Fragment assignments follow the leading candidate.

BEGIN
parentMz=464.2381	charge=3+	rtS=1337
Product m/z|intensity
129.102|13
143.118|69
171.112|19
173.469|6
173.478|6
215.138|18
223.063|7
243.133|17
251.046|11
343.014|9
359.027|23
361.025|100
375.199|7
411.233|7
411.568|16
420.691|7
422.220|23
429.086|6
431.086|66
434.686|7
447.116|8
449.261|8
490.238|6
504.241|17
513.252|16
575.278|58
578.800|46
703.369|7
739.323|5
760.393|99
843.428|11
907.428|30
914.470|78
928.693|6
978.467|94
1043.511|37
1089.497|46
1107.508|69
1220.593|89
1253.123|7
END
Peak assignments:
375.199,y3
504.241,y4
575.278,y5
703.369,y6
760.393,y7
907.428,y8
978.467,y9
1107.508,y10
1220.593,y11
171.112,b2
843.428,y8-CH4SO
914.470,y9-CH4SO
1043.511,y10-CH4SO
1089.497,y10-H2O
143.118,a2
215.138,internal IE-CO
243.133,internal IE
Best hit: AVIEAM[Oxidation]GKAEAER
Match confidence: 99%
Runners-up: none in contention
Molecular formula: C57H99N17O21S
Calculated monoisotopic mass: 1389.6922 Da
Precursor mass error: +0.2 ppm
Bond coverage: 9 of 12
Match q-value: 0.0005
From protein: Flotillin-2 (FLOT2, Q14254)
Observed mass: 1389.692 Da

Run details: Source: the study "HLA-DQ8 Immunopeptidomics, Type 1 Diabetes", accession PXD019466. The sample is from Homo sapiens. Experimental condition: material: B lymphoblastoid cells (EBV-transformed), HLA-DQ8 immunopurified peptides; extract: anti-HLA-DQ immunoaffinity, acid elution. Prep note: protease digestion skipped. Measurements were performed with Orbitrap Fusion as the instrument.